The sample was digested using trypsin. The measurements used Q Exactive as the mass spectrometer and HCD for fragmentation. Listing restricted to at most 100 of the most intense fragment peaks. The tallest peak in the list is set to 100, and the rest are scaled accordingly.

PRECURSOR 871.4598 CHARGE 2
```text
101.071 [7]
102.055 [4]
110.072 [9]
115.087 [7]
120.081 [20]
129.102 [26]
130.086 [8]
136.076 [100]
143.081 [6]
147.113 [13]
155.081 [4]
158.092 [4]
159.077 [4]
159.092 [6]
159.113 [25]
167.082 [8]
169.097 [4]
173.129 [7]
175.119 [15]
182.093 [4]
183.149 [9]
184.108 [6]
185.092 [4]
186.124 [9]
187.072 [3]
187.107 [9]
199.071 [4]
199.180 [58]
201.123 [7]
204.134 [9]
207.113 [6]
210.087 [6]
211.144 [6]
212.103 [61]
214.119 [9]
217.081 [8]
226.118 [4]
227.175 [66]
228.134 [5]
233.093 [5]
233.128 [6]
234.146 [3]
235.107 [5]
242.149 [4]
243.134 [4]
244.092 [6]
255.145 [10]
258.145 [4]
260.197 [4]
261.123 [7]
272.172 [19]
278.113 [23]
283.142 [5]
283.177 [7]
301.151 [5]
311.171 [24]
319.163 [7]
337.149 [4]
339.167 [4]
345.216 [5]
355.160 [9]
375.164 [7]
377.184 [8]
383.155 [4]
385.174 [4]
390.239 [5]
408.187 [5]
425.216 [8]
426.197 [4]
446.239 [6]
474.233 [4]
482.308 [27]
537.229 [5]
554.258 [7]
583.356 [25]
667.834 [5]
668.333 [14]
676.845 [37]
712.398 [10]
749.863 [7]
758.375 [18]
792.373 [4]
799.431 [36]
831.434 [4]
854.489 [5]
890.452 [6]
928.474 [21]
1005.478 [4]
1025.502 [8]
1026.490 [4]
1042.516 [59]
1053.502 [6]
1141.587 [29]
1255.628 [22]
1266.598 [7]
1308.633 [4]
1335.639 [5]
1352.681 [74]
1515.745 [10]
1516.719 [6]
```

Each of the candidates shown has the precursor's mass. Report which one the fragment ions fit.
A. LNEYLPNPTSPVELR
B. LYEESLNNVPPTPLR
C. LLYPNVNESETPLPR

C fits best. Matched b and y ions per candidate: 3 for A, 3 for B and 16 for C.

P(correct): 0.99
Explained peaks:
- imm(E), 102.055
- imm(Y), 136.076
- y1-NH3, 158.092
- y1, 175.119
- internal-PL-CO, 183.149
- internal-PN-CO, 184.108
- internal-NV-CO, 186.124
- internal-ES-H2O, 199.071
- a2, 199.180
- internal-PL, 211.144
- internal-PN, 212.103
- internal-NV, 214.119
- internal-ES, 217.081
- b2, 227.175
- internal-YP-CO, 233.128
- internal-NE, 244.092
- y2-NH3, 255.145
- internal-YP, 261.123
- y2, 272.172
- internal-PNV, 311.171
- internal-YPN, 375.164
- b3, 390.239
- internal-PNVN, 425.216
- internal-YPNV, 474.233
- y4, 482.308
- internal-PNVNE, 554.258
- y5, 583.356
- y12-H2O++, 667.834
- y12-NH3++, 668.333
- y12++, 676.845
- y6, 712.398
- y13-NH3++, 749.863
- y13++, 758.375
- y7, 799.431
- y8, 928.474
- y9, 1042.516
- y10, 1141.587
- y11, 1255.628
- y12, 1352.681
- y13, 1515.745